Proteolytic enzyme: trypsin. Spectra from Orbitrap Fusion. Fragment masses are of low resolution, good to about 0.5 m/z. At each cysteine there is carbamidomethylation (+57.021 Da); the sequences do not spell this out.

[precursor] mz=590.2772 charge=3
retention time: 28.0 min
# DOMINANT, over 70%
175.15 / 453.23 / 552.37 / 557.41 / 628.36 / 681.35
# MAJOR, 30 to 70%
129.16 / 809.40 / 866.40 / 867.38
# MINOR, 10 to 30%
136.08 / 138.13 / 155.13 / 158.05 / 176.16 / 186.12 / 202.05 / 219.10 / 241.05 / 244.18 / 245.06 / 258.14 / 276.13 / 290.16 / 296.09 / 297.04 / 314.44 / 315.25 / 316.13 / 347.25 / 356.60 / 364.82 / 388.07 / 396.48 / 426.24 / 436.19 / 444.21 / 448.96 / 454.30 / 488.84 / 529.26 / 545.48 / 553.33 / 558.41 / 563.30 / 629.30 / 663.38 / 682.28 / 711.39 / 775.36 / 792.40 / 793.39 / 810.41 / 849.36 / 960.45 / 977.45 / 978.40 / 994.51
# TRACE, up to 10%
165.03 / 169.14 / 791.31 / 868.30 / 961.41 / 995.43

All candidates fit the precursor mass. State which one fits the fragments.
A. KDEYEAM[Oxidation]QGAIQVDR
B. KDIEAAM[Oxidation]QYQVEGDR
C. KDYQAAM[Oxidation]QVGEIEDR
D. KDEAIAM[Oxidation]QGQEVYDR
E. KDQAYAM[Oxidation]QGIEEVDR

Final answer: D, KDEAIAM[Oxidation]QGQEVYDR.

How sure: 99%
Labelled peaks:
Imm-Y	136.08
y1	175.15
b2	244.18
y2	290.16
b4-H2O	426.24
y3-NH3	436.19
b4	444.21
y3	453.23
y3 isotope	454.30
y4	552.37
y4 isotope	553.33
b5	557.41
b5 isotope	558.41
b6	628.36
b6 isotope	629.30
y11²⁺ or y5-H2O	663.38
y5	681.35
y5 isotope	682.28
b7	775.36
y6-NH3	792.40
y6-NH3 isotope	793.39
y6	809.40
y6 isotope	810.41
y7-NH3	849.36
y7	866.40
y7 isotope	867.38
b9	960.45
b9 isotope	961.41
y8-NH3	977.45
y8-NH3 isotope	978.40
y8	994.51
y8 isotope	995.43